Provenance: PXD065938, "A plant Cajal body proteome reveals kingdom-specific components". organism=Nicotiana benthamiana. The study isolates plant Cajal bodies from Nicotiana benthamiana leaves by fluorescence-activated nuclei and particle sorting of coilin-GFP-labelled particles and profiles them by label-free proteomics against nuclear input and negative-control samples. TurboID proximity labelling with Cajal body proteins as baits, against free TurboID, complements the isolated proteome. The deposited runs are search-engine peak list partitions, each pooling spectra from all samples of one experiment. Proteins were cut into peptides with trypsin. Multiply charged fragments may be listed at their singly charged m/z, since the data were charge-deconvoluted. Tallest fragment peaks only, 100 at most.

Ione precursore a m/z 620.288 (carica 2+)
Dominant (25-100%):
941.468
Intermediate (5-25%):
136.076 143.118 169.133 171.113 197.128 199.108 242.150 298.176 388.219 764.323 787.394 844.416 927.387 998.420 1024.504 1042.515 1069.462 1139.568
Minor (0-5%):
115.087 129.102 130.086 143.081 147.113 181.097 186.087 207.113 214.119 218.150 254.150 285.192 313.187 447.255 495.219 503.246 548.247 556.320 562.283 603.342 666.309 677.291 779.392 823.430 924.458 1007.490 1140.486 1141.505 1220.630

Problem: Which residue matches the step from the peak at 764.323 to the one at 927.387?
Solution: The gap is 163.064, which matches tyrosine (Y), residue mass 163.063.

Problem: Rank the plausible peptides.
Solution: VAAAYSEC[Carbamidomethyl]PSGK - confident, 99%

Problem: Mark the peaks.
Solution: y1-H2O (129.10) | y1-NH3 (130.09) | imm(Y) (136.08) | a2 (143.12) | y1 (147.11) | b2 (171.11) | internal AAA (214.12) | b3 (242.15) | a4 (285.19) | b4 (313.19) | y4 (388.22) | y5 (548.25) | y6 (677.29) | y7 (764.32) | y8 (927.39) | y9 (998.42) | y10 (1069.46)

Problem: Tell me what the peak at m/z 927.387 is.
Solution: The identity of the m/z 927.387 peak is y8: the last 8 residues (YSECPSGK), charge 1+.

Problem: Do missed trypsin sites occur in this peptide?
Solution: No missed cleavages.